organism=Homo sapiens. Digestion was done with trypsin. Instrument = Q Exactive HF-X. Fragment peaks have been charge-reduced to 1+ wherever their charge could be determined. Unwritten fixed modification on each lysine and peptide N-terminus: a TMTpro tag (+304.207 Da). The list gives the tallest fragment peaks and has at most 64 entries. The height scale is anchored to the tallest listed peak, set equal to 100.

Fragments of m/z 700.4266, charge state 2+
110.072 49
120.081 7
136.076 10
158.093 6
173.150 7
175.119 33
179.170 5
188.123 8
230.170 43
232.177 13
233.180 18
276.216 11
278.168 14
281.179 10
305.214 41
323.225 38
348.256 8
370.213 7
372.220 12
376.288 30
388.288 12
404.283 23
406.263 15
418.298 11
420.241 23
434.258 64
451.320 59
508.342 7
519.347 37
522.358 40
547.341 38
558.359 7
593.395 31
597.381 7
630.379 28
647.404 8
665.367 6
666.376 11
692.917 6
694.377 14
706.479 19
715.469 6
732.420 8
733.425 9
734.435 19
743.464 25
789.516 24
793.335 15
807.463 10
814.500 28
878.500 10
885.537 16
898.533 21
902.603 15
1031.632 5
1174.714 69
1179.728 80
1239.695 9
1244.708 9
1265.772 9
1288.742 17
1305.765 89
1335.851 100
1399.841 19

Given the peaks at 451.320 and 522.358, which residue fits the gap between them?
The separation is 71.038, consistent with alanine (A) at residue mass 71.037.

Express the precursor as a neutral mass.
The expression (m/z − 1.00728) × 2 evaluates to 1398.839 Da.

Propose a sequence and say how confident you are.
EIM(ox)LAAK (0.99)

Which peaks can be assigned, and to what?
305.214 = cleaved tag, 406.263 = a1, 434.258 = b1, 451.320 = y1, 519.347 = a2, 522.358 = y2, 547.341 = b2, 593.395 = y3, 630.379 = b3-64, 666.376 = a3, 694.377 = b3, 706.479 = y4, 743.464 = b4-64, 789.516 = y5-64, 807.463 = b4, 814.500 = b5-64, 878.500 = b5, 885.537 = b6-64, 902.603 = y6-64, 1399.841 = parent

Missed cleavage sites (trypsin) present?
No site was missed.